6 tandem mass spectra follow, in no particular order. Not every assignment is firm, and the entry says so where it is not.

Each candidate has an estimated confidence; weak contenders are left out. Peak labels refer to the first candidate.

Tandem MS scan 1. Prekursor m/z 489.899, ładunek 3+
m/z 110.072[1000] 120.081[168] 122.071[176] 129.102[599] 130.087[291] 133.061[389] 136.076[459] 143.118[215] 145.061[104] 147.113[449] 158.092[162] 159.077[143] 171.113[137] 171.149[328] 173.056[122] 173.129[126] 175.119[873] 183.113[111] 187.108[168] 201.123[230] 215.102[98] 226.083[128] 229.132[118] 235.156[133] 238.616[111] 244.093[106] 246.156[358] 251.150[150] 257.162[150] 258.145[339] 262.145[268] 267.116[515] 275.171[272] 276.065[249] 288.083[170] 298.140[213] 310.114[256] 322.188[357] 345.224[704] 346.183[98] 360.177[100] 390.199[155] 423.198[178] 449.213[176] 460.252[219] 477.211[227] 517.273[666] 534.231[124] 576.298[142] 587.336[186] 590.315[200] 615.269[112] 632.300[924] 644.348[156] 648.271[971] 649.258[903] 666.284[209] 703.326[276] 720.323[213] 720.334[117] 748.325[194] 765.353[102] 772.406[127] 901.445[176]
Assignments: 110.072 (Imm-H); 143.118 (int VA-CO); 145.061 (int GD-CO); 158.092 (y1-NH3); 171.113 (int VA); 173.056 (int GD); 175.119 (y1); 187.108 (int DV-CO); 215.102 (int DV); 226.083 (b2-H2O); 229.132 (y2-NH3); 238.616 (b4-H2O^2+); 244.093 (b2); 246.156 (y2); 251.150 (int IH); 288.083 (int N(deam)GD); 310.114 (int HGD); 345.224 (y3); 423.198 (int DIHG); 460.252 (y4); 477.211 (b4-NH3); 517.273 (y5); 534.231 (b5-NH3); 615.269 (y6-NH3); 632.300 (y6); 648.271 (b6-H2O); 649.258 (b6-NH3); 666.284 (b6); 748.325 (b7-NH3); 765.353 (b7)
First choice: QDIHGDVAN(deam)GDVAR
Probability correct: 0.99
Could also be: none in contention
Bonds covered: 9 of 13; Measured neutral mass: 1466.675 Da

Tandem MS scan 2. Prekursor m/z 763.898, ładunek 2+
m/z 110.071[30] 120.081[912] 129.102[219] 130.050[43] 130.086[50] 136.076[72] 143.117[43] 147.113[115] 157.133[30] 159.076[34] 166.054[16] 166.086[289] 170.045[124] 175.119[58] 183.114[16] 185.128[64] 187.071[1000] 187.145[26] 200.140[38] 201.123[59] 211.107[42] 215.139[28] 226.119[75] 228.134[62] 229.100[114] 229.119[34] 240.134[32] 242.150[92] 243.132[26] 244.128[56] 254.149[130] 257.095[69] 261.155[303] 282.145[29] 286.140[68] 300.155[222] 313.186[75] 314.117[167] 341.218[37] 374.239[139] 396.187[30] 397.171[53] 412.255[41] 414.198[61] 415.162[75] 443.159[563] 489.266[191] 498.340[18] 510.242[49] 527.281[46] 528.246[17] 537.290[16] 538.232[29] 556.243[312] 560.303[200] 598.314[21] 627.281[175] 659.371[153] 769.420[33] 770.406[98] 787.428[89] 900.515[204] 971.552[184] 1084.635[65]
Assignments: 129.102 (y1-H2O); 130.086 (y1-NH3); 147.113 (y1); 157.133 (int LA-CO); 159.076 (int GE-CO); 185.128 (int LA); 187.071 (int GE); 200.140 (int QV-CO); 201.123 (int DI-CO); 215.139 (int EL-CO); 228.134 (int QV); 229.100 (a2); 229.119 (int DI); 242.150 (int LQ); 243.132 (int EL); 244.128 (y2-NH3); 257.095 (b2); 261.155 (y2); 282.145 (int IGE-H2O); 286.140 (int VAD); 300.155 (int IGE); 313.186 (int ALQ); 314.117 (b3); 341.218 (int LQV); 374.239 (y3); 412.255 (int ALQV); 414.198 (int QVAD); 415.162 (a4); 443.159 (b4); 489.266 (y4); 528.246 (a5); 538.232 (b5-H2O); 556.243 (b5); 560.303 (y5); 627.281 (b6); 659.371 (y6); 769.420 (y7-H2O); 770.406 (y7-NH3); 787.428 (y7); 900.515 (y8); 971.552 (y9); 1084.635 (y10)
First choice: C(pyrocam)IGELALQVADINK
Probability correct: 0.75
Could also be: none in contention
Measured neutral mass: 1525.781 Da

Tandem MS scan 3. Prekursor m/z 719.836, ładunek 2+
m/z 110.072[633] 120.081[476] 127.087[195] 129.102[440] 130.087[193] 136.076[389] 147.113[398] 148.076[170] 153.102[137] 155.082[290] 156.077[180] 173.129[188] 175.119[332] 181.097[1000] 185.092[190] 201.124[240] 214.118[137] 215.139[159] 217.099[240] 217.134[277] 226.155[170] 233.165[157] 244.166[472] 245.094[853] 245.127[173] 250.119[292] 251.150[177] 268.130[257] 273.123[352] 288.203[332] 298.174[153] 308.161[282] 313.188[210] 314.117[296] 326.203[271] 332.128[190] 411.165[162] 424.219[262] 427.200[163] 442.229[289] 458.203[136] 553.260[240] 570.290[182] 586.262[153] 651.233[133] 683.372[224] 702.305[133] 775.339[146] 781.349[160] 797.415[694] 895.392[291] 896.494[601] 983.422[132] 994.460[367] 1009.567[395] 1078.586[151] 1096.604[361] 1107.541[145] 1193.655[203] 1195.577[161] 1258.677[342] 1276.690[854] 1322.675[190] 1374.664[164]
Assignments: 129.102 (y1-H2O); 130.087 (y1-NH3); 147.113 (y1); 181.097 (b2-CH4SO); 217.099 (a2); 226.155 (y2-H2O); 244.166 (y2); 245.094 (b2); 268.130 (b3-CH4SO); 298.174 (int PSL); 313.188 (y3-H3PO4); 314.117 (b3-H2O); 332.128 (b3); 411.165 (y3); 427.200 (b4-H2O); 442.229 (y4-H3PO4); 570.290 (y5-H3PO4); 651.233 (y5-NH3); 683.372 (y6-H3PO4); 781.349 (y6); 797.415 (y7-H3PO4); 895.392 (y7); 994.460 (y8); 1009.567 (y9-H3PO4); 1096.604 (y10-H3PO4); 1107.541 (y9); 1193.655 (y11-H3PO4)
First choice: M(ox)PSLVNIQES(ph)PK
Probability correct: 0.98
Could also be: none in contention
Bonds covered: 8 of 11; Measured neutral mass: 1437.657 Da

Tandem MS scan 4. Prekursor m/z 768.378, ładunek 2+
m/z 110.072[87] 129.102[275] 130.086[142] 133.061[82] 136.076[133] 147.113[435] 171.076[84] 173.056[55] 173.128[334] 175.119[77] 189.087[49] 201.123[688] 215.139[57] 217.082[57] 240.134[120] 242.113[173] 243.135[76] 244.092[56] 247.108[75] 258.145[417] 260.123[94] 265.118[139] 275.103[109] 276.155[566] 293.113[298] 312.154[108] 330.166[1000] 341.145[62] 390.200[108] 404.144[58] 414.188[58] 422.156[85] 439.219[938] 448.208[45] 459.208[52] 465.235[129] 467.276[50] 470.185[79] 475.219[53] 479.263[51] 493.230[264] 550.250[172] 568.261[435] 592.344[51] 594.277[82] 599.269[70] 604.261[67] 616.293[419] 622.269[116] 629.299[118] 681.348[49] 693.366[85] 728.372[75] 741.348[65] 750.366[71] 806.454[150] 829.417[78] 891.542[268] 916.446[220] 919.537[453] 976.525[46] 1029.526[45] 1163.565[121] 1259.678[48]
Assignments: 129.102 (y1-H2O); 130.086 (y1-NH3); 147.113 (y1); 171.076 (b2-H2O); 189.087 (b2); 242.113 (b3-H2O); 258.145 (y2-H2O); 260.123 (b3); 276.155 (y2)
First choice: STAIS(fo)NSGTSVNLEK
Probability correct: 0.15
Could also be: STAISNS(fo)GTSVNLEK 0.10; STAISNSGTS(fo)VNLEK 0.10; STAISNSGT(fo)SVNLEK 0.05
Positional isomers that this scan does not fully resolve.
Measured neutral mass: 1534.741 Da

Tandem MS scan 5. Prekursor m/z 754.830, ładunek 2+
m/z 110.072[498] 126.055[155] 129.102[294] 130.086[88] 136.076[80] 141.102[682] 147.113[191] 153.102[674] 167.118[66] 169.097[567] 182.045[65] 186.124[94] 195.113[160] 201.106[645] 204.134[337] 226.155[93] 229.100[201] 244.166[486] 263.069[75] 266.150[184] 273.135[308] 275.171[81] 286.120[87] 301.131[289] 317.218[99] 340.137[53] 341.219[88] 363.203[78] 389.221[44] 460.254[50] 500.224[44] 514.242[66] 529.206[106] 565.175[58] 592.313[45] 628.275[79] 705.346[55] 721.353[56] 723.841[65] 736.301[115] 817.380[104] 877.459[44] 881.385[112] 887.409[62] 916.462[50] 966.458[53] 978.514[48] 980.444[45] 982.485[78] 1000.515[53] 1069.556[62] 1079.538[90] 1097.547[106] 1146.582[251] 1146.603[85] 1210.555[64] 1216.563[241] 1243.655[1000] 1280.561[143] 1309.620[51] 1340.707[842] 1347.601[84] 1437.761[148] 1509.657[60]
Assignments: 129.102 (y1-H2O); 130.086 (y1-NH3); 147.113 (y1); 186.124 (y2-H2O); 201.106 (a2); 204.134 (y2); 229.100 (b2); 286.120 (b3); 317.218 (y3); 529.206 (b6); 592.313 (y5); 628.275 (b7); 721.353 (y6); 881.385 (y7); 1216.563 (y12-CH4SO); 1280.561 (y12); 1347.601 (y13-CH4SO)
First choice: PMGGGEVC(cam)EM(ox)QIGK
Probability correct: 0.99
Could also be: none in contention
Bonds covered: 9 of 13; Measured neutral mass: 1507.645 Da

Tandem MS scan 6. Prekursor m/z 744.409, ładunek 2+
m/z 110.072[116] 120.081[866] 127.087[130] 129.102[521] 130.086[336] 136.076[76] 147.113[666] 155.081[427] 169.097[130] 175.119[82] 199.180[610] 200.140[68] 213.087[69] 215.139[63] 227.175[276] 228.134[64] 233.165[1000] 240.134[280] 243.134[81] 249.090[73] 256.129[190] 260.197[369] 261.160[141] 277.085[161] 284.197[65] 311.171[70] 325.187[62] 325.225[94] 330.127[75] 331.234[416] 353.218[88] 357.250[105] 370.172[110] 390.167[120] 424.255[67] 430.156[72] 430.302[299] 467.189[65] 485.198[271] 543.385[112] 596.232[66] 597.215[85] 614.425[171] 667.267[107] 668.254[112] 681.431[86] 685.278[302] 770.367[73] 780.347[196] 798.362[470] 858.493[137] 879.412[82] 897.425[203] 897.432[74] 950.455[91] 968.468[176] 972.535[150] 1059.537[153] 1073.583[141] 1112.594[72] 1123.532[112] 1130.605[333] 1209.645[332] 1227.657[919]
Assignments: 120.081 (Imm-F); 127.087 (int PG-CO); 129.102 (y1-H2O); 130.086 (y1-NH3); 147.113 (y1); 155.081 (int PG); 233.165 (a2); 256.129 (int PGT); 260.197 (y2); 261.160 (b2); 284.197 (int AIV); 331.234 (y3); 370.172 (int PGTN); 430.156 (int NDEA); 430.302 (y4); 485.198 (int PGTND); 543.385 (y5); 614.425 (y6); 858.493 (y8); 972.535 (y9); 1073.583 (y10); 1112.594 (y11-H2O); 1130.605 (y11); 1209.645 (y12-H2O); 1227.657 (y12)
First choice: FIPGTNDEAIVALK
Probability correct: 0.65
Could also be: FIPGTDDQAIVALK 0.30
Another sequence also explains some of the peaks.
Measured neutral mass: 1486.803 Da

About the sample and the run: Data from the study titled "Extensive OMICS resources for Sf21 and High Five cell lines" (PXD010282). The study's record names Spodoptera frugiperda and Trichoplusia ni. The peptides result from digestion with trypsin. Fragment peaks have been charge-reduced to 1+ wherever their charge could be determined.